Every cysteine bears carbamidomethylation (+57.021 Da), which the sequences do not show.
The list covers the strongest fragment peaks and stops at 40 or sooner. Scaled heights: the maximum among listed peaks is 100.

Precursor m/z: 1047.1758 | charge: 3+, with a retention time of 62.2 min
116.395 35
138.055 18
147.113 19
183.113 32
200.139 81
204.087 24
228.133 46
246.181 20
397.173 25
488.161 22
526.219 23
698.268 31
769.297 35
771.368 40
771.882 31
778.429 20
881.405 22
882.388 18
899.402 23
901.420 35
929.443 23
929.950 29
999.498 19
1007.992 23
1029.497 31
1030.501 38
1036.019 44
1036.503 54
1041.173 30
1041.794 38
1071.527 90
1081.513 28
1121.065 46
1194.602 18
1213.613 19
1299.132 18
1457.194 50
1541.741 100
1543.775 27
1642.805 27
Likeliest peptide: QVADEGDALVAGGVSQTPSYLSCK(+14.02)SETEVK
Estimated confidence: long shot
Could also be: QVADEGDALVAGGVSQTPSYLSCKSE(+14.02)TEVK [long shot]; QVADEGDALVAGGVSQTPSYLSCKSETE(+14.02)VK [long shot]
Same sequence; the site is what is uncertain.
Peak annotations (best match): 147.11 is y(1), 246.18 is y(2), 1081.51 is y(9), 1194.60 is y(10), 1541.74 is y(13), 771.37 is y(13)²⁺, 1642.81 is y(14), 929.44 is y(16)²⁺, 1036.02 is y(19)²⁺, 1071.53 is y(20)²⁺, 1121.07 is y(21)²⁺, 1299.13 is y(25)²⁺, 228.13 is b(2), 899.40 is b(9), 397.17 is b(4)-NH3, 526.22 is b(5)-NH3, 698.27 is b(7)-NH3, 769.30 is b(8)-NH3, 881.41 is b(9)-H2O, 882.39 is b(9)-NH3, 200.14 is a(2), 1041.17 is p-H2O³⁺, 929.95 is y(16)²⁺ isotope

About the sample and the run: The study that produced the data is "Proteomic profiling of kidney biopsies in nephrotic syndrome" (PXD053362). Taxonomy: Homo sapiens. Experimental condition: material: laser-microdissected kidney biopsy tissue (FFPE); clinical group: idiopathic nephrotic syndrome. Proteins were proteolysed with trypsin. MS/MS on Orbitrap Exploris 480, fragmentation by HCD.